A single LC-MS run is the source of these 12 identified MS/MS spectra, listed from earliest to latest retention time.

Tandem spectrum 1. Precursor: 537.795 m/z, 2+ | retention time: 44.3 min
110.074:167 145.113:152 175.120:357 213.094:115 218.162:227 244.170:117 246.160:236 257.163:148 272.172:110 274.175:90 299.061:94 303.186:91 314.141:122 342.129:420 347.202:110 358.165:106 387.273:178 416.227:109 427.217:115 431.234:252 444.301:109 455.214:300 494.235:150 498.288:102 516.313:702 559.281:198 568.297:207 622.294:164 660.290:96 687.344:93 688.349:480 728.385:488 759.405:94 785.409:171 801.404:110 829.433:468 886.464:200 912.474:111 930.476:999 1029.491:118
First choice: [+144.1021]-TTPDELVR
Posterior probability: 99%
What each peak is: y1 +R = 175.120 | y3 +LV = 387.273 | y4 +E = 516.313 | y6 +PD = 728.385 | y7 +T = 829.433 | b1 +[+144.1021]-T = 246.160 | b2 +T = 347.202 | b4 +PD = 559.281 | b6 +EL = 801.404 | y2-NH3 = 257.163 | a1 = 218.162 | int PDE = 342.129 | int PDEL = 455.214

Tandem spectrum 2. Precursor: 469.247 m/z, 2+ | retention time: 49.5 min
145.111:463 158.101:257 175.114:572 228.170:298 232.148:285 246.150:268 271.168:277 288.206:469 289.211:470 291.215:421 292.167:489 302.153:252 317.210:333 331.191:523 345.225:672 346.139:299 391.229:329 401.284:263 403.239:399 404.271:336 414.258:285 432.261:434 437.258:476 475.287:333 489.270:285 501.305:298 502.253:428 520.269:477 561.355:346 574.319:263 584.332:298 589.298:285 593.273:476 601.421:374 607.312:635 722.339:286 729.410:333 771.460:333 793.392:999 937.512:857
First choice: [+144.1021]-ADFDGLR
Posterior probability: 98%
What each peak is: y2 +LR = 288.206 | y3 +G = 345.225 | y5 +FD = 607.312 | y6 +D = 722.339 | b4 = 593.273 | y5-H2O = 589.298 | intact tag = 145.111

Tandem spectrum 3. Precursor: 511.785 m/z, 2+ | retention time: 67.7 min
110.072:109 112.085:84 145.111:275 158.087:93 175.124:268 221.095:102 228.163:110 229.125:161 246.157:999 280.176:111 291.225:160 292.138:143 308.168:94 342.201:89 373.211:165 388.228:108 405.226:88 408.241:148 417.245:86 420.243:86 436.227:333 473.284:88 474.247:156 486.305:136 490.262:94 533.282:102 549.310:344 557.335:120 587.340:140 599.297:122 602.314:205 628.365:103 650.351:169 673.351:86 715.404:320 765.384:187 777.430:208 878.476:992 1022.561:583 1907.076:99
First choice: [+144.1021]-YGALLDAR
Posterior probability: 98%
What each peak is: y2 +AR = 246.157 | y5 +LLD = 587.340 | y7 +GA = 715.404 | b1 +[+144.1021]-Y = 308.168 | b3 +GA = 436.227 | b4 +L = 549.310 | b6 +LD = 777.430 | y2-NH3 = 229.125 | a1 = 280.176 | a3 = 408.241 | prec = 1022.561 | int LLD = 342.201 | R-NH3 immonium = 112.085

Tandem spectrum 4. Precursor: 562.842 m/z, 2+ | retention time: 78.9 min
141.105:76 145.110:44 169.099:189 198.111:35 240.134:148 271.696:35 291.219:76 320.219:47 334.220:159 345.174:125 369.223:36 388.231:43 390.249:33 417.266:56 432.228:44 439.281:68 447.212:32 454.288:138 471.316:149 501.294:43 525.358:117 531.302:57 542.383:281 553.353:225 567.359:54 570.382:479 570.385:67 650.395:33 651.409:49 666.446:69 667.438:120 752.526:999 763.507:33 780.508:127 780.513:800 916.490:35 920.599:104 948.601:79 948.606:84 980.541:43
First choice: [+144.1021]-RLGVPLPAAS
Posterior probability: 99%
What each peak is: y4 = 345.174 | b3 +[+144.1021]-RLG = 471.316 | b4 +V = 570.385 | b5 +P = 667.438 | b5^2+ = 334.220 | b6 +L = 780.513 | b7^2+ +P = 439.281 | b8 +A = 948.606 | b3-NH3 = 454.288 | b4-NH3 = 553.353 | b5-NH3 = 650.395 | b6-NH3 = 763.507 | a4 = 542.383 | a6 = 752.526 | int PAA = 240.134 | intact tag = 145.110

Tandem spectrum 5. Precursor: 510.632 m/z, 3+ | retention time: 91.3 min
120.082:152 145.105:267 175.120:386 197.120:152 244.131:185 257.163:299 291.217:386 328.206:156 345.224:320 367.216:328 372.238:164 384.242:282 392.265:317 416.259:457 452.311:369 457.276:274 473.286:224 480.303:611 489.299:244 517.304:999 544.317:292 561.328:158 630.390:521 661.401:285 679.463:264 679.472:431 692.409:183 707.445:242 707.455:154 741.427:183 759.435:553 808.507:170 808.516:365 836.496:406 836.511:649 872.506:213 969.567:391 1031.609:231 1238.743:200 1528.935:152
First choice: [+144.1021]-M[+15.9949]RLPLEITAAVR
Posterior probability: 99%
What each peak is: y1 +R = 175.120 | y3 +AV = 345.224 | y4 +A = 416.259 | y5 +T = 517.304 | y6 +I = 630.390 | y7 +E = 759.435 | y8 +L = 872.506 | y9 +P = 969.567 | y11 +RL = 1238.743 | b3 +[+144.1021]-M[+15.9949]RL = 561.328 | y2-NH3 = 257.163 | y7-H2O = 741.427 | b6-CH4SO = 836.511 | prec-CH4SO^3+ = 489.299

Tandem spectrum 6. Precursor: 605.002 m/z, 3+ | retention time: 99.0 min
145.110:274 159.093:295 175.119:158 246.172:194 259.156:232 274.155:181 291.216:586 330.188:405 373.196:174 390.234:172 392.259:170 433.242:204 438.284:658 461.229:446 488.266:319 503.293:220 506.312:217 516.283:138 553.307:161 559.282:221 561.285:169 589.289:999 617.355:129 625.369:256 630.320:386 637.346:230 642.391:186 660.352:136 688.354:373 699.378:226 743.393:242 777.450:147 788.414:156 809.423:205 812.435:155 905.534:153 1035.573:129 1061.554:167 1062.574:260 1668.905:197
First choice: [+144.1021]-EVDAALLQLGEQARR
Posterior probability: 90%
What each peak is: y1 +R = 175.119 | y5^2+ = 330.188 | b1 +[+144.1021]-E = 274.155 | b4 +VDA = 559.282 | b5 +A = 630.320 | b6 +L = 743.393 | y7-NH3 = 812.435 | intact tag = 145.110

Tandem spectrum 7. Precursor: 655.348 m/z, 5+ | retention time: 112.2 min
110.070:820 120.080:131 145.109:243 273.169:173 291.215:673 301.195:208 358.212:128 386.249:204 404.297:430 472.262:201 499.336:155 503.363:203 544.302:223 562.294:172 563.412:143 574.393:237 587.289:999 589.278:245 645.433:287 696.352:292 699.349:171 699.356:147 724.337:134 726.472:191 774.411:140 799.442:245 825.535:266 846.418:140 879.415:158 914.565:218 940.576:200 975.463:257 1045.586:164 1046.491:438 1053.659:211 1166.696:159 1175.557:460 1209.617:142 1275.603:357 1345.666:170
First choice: [+144.1021]-QLIAGGDHGESWQHSDPFILDVYK[+144.1021]K[+144.1021]
Posterior probability: 90%
What each peak is: y1 +K[+144.1021] = 291.215 | y2 +K[+144.1021] = 563.412 | y3 +Y = 726.472 | y4 +V = 825.535 | y5 +D = 940.576 | y6 +L = 1053.659 | b1 +[+144.1021]-Q = 273.169 | b2 +L = 386.249 | b3 +I = 499.336 | b7 = 799.442 | b11 = 1209.617 | int PFI = 358.212 | H immonium = 110.070 | F immonium = 120.080 | intact tag = 145.109

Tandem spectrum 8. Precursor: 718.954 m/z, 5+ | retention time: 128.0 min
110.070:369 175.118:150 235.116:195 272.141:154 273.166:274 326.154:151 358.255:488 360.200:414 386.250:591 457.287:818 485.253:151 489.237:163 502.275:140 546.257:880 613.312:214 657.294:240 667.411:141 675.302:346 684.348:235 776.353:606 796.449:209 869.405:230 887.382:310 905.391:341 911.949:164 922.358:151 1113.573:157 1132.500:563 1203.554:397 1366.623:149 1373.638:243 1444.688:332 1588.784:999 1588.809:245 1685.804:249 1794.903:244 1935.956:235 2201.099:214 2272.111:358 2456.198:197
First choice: [+144.1021]-AGIAPIEMGEGRFDPHLHQAIAMVETEGEANR
Posterior probability: 99%
What each peak is: y1 +R = 175.118 | y3 +AN = 360.200 | y4 +E = 489.237 | y5 +G = 546.257 | y6 +E = 675.302 | y7 +T = 776.353 | y8 +E = 905.391 | b2 +[+144.1021]-AG = 273.166 | b3 +I = 386.250 | b4 +A = 457.287 | b6 +PI = 667.411 | b10 = 1113.573 | b14 = 1588.784 | b16^2+ +PH = 911.949 | b17 +L = 1935.956 | b19 +HQ = 2201.099 | b20 +A = 2272.111 | y6-H2O = 657.294 | y8-H2O = 887.382 | y13-NH3 = 1373.638 | a3 = 358.255 | int PH = 235.116 | int PHLHQ = 613.312 | H immonium = 110.070

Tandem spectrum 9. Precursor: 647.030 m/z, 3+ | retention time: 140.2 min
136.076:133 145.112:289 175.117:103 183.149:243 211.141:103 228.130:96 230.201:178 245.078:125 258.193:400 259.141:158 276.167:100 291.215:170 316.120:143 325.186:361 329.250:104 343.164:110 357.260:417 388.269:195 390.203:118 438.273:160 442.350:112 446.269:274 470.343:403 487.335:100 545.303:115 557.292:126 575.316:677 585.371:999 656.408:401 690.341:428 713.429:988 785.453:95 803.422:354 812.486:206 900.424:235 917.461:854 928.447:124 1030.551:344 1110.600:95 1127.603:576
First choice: [+144.1021]-IVLDAGVPLNLDEAVTR
Posterior probability: 99%
What each peak is: y1 +R = 175.117 | y2 +T = 276.167 | y4 +AV = 446.269 | y5 +E = 575.316 | y6 +D = 690.341 | y7 +L = 803.422 | y8 +N = 917.461 | y9 +L = 1030.551 | y10 +P = 1127.603 | b1 +[+144.1021]-I = 258.193 | b2 +V = 357.260 | b3 +L = 470.343 | b4 +D = 585.371 | b5 +A = 656.408 | b6 +G = 713.429 | b7 +V = 812.486 | y2-NH3 = 259.141 | a1 = 230.201 | a3 = 442.350 | int DE = 245.078 | int PLN = 325.186 | int PLNL = 438.273

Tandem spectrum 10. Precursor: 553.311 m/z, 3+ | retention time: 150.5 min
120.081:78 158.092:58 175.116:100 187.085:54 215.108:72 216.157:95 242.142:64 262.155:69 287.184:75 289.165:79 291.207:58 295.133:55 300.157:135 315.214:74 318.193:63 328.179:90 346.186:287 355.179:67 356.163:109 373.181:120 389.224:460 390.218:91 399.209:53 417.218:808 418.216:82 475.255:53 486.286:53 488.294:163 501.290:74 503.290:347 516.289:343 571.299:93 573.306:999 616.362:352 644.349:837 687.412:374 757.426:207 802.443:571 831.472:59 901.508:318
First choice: [+144.1021]-GSGAVGALVDALIQSR
Posterior probability: 99%
What each peak is: y1 +R = 175.116 | y2 +S = 262.155 | y4 +IQ = 503.290 | y6 +AL = 687.412 | y7 +D = 802.443 | y8 +V = 901.508 | b2 +[+144.1021]-GS = 289.165 | b3 +G = 346.186 | b4 +A = 417.218 | b5 +V = 516.289 | b6 +G = 573.306 | b7 +A = 644.349 | b8 +L = 757.426 | y1-NH3 = 158.092 | y3-NH3 = 373.181 | b3-H2O = 328.179 | b4-H2O = 399.209 | a3 = 318.193 | a4 = 389.224 | a5 = 488.294 | int DAL = 300.157

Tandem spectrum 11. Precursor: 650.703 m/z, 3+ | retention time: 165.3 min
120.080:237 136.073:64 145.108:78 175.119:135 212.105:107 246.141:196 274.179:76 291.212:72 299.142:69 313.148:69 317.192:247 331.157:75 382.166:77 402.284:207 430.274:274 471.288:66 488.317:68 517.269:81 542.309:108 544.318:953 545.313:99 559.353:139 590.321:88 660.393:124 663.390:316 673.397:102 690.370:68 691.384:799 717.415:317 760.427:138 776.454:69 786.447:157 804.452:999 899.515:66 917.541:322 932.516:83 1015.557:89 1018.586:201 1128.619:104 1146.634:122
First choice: [+144.1021]-TALNFLQTLSGTATLVR
Posterior probability: 99%
What each peak is: y1 +R = 175.119 | y4 +TLV = 488.317 | y5 +A = 559.353 | y6 +T = 660.393 | y7 +G = 717.415 | y8 +S = 804.452 | y9 +L = 917.541 | y10 +T = 1018.586 | y11 +Q = 1146.634 | y15^3+ = 545.313 | b2 +[+144.1021]-TA = 317.192 | b3 +L = 430.274 | b4 +N = 544.318 | b5 +F = 691.384 | b7 +LQ = 932.516 | y4-NH3 = 471.288 | y8-H2O = 786.447 | y9-H2O = 899.515 | y11-H2O = 1128.619 | b8-H2O = 1015.557 | a3 = 402.284 | a5 = 663.390 | int GTAT = 331.157 | F immonium = 120.080 | intact tag = 145.108

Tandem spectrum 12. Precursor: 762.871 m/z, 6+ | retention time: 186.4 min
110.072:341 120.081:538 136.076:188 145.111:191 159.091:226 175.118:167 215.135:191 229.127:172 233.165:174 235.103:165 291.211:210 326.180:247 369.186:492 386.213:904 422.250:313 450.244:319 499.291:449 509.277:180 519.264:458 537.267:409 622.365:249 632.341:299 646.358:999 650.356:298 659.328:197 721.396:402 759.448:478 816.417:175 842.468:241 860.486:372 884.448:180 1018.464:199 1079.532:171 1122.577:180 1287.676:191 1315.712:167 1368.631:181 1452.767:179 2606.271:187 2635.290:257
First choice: [+144.1021]-TGFSLAPPRPFHFETSGDRFGWLENDDGTAC[+45.9877]LTLFIPGGR
Posterior probability: 90%
What each peak is: y1 +R = 175.118 | y4 +PGG = 386.213 | y5 +I = 499.291 | y6 +F = 646.358 | y7 +L = 759.448 | y8 +T = 860.486 | y10 +C[+45.9877]L = 1122.577 | b3 +[+144.1021]-TGF = 450.244 | b4 +S = 537.267 | b5 +L = 650.356 | b6 +A = 721.396 | b11 = 1315.712 | b12 +H = 1452.767 | b22 = 2635.290 | y4-NH3 = 369.186 | y8-H2O = 842.468 | b4-H2O = 519.264 | b5-H2O = 632.341 | a3 = 422.250 | a4 = 509.277 | a5 = 622.365 | int LT = 215.135 | H immonium = 110.072 | F immonium = 120.081 | W immonium = 159.091

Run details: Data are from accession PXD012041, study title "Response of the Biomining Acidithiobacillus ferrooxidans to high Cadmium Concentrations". The sample was prepared from Acidithiobacillus ferrooxidans ATCC 53993. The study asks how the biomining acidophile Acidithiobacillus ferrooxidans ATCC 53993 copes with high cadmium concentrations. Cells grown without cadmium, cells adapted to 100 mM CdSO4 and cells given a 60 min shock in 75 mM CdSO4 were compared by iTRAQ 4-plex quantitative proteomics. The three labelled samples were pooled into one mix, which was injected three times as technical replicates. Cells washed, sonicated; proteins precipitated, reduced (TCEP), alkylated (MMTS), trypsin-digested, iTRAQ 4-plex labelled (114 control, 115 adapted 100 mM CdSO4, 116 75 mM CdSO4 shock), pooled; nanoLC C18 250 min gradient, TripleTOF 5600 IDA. Recorded for this sample: strain: ATCC 53993; material: cells; itraq mix: control (114), adapted to 100 mM CdSO4 (115), 60 min shock in 75 mM CdSO4 (116). Enzyme used for proteolysis: trypsin. Tandem mass spectra were obtained on TripleTOF 5600.